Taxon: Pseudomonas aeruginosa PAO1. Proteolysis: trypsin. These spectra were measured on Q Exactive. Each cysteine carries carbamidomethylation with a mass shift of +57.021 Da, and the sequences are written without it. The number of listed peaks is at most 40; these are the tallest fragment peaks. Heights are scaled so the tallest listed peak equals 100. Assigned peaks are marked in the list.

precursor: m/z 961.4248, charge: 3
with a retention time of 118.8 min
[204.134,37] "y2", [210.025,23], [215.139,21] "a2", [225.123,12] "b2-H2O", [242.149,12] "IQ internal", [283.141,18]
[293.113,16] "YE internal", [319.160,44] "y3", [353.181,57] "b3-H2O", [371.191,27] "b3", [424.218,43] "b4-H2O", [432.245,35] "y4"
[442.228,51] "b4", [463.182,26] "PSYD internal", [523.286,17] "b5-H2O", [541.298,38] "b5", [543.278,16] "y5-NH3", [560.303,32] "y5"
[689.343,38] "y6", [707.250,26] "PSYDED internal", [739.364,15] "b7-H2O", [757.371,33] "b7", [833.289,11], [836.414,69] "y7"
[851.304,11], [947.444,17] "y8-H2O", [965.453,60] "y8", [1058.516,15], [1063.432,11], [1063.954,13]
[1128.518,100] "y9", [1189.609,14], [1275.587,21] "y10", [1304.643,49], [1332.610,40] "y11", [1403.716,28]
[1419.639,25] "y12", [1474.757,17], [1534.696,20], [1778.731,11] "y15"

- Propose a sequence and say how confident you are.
  EIQAVDTPSYDEDSGFYEFEQLDGK - 99%

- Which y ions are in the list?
  y2, y3, y4, y5, y6, y7, y8, y9, y10, y11, y12 and y15.

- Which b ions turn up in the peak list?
  b3, b4, b5 and b7.